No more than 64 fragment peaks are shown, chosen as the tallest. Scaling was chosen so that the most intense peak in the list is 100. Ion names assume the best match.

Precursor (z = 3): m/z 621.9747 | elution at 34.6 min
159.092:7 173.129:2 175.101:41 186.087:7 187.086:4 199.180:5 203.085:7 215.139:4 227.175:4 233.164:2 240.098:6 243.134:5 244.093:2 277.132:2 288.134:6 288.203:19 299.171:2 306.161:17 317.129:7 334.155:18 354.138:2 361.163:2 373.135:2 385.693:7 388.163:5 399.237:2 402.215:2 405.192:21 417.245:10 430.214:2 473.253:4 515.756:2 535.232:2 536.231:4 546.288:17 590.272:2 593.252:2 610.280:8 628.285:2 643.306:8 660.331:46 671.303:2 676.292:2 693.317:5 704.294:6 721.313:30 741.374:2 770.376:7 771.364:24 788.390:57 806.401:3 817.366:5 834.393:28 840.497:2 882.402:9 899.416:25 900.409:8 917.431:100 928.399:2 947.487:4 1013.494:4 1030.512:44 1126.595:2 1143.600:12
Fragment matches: 288.203 is y_2+, 417.245 is y_3+, 546.288 is y_4+, 660.331 is y_5+, 788.390 is y_6+, 917.431 is y_7+, 1030.512 is y_8+, 1143.600 is y_9+, 334.155 is b_2+, 405.192 is b_3+, 536.231 is b_4+, 593.252 is b_5+, 721.313 is b_6+, 834.393 is b_7+, 947.487 is b_8+, 399.237 is y_3-H2O+, 643.306 is y_5-NH3+, 770.376 is y_6-H2O+, 771.364 is y_6-NH3+, 385.693 is y_6-H2O++, 899.416 is y_7-H2O+, 900.409 is y_7-NH3+, 1013.494 is y_8-NH3+, 817.366 is b_7-NH3+, 306.161 is a_2+, 693.317 is a_6+, 806.401 is a_7+, 186.087 is internal-GQ, 199.180 is internal-LL-CO, 203.085 is internal-AM, 215.139 is internal-LE-CO, 227.175 is internal-LL, 243.134 is internal-LE, 244.093 is internal-NE, 299.171 is internal-GQL, 317.129 is internal-MGQ, 373.135 is internal-NEE, 388.163 is internal-AMGQ, 430.214 is internal-MGQL, 159.092 is W immonium
Proposed peptide: FWAMGQLLEQNEELR
How sure: 99%
Chemical formula: C83H126N22O25S
Explained intensity: 83%
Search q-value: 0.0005
Measured neutral mass: 1862.902 Da
Stretches of unproven order: F1-W2, L14-R15

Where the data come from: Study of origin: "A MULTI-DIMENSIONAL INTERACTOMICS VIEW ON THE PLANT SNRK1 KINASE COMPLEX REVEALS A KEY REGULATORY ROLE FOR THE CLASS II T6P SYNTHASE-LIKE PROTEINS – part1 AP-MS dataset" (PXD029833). Source organism: Arabidopsis thaliana. Digestion protease: trypsin.